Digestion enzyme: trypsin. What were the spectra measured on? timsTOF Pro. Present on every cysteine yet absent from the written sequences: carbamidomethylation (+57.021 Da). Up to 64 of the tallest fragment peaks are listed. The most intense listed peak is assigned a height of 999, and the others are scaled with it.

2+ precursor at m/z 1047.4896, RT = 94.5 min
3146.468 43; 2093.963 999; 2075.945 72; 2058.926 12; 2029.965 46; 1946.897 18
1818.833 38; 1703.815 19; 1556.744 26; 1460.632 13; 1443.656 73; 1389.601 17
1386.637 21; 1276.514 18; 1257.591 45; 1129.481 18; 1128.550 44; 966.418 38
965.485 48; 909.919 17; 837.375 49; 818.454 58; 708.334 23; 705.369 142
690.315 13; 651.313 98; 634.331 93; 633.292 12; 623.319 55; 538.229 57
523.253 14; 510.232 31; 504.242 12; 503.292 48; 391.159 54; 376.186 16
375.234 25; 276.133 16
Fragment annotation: [(375.234, "y3+ +SLR"), (503.292, "y4+ +Q"), (634.331, "y5+ +M"), (705.369, "y6+ +A"), (818.454, "y7+ +I"), (965.485, "y8+ +M(+15.99)"), (1128.550, "y9+ +Y"), (1257.591, "y10+ +E"), (1386.637, "y11+ +E"), (1443.656, "y12+ +G"), (1556.744, "y13+ +L"), (1703.815, "y14+ +F"), (1818.833, "y15+ +D"), (909.919, "y15++"), (1946.897, "y16+ +Q"), (276.133, "b2+ +FQ"), (391.159, "b3+ +D"), (538.229, "b4+ +F"), (651.313, "b5+ +L"), (708.334, "b6+ +G"), (837.375, "b7+ +E"), (966.418, "b8+ +E"), (1129.481, "b9+ +Y"), (1276.514, "b10+ +M(+15.99)"), (1389.601, "b11+ +I"), (1460.632, "b12+ +A"), (510.232, "a4+"), (623.319, "a5+"), (2093.963, "precursor+"), (376.186, "int. DFL"), (504.242, "int. QDFL")]
Best hit: FQDFLGEEYM(+15.99)IAMQSLR (prob. 0.99)
PTMs: oxidation on M10
Chemical formula: C93H140N22O29S2
Intensity explained: 91%
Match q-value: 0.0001
Observed mass: 2092.965 Da
Order taken from the database: S15-R17